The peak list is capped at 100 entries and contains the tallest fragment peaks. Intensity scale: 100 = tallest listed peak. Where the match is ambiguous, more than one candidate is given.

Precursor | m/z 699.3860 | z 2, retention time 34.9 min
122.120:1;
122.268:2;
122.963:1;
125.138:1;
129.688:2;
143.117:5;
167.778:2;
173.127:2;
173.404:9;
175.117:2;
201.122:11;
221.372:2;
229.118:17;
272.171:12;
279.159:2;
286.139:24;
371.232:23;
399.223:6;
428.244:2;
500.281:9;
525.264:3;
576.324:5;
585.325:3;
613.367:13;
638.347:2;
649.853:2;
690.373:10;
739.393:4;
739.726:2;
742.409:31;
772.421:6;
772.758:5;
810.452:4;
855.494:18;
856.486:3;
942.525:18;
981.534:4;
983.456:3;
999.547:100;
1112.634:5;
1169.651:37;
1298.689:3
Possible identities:
  VEGIGSIEIEVPR [secure]
Mods: none
Intensity explained: 81%
Cleavages seen: 11 of 12
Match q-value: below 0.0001
Protein's organism: Ferrimicrobium acidiphilum
Ion assignments:
175.117 → y1
201.122 → a2
229.118 → b2
272.171 → y2
286.139 → b3
399.223 → b4
428.244 → y7^2
500.281 → y4
525.264 → b6-H2O
576.324 → y11-H2O^2
585.325 → y11^2
613.367 → y5
638.347 → b7-H2O
649.853 → y12^2
690.373 → precursor-H2O^2
742.409 → y6
855.494 → y7
942.525 → y8
981.534 → y9-H2O
999.547 → y9
1112.634 → y10
1169.651 → y11
1298.689 → y12

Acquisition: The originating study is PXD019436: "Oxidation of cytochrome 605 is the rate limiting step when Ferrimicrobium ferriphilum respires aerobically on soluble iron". The analysed material came from Ferrimicrobium acidiphilum DSM 19497. Conditions of this sample: strain: DSM 19497; material: cells. Proteins were cut into peptides with trypsin. Which instrument and fragmentation? Orbitrap Fusion and HCD.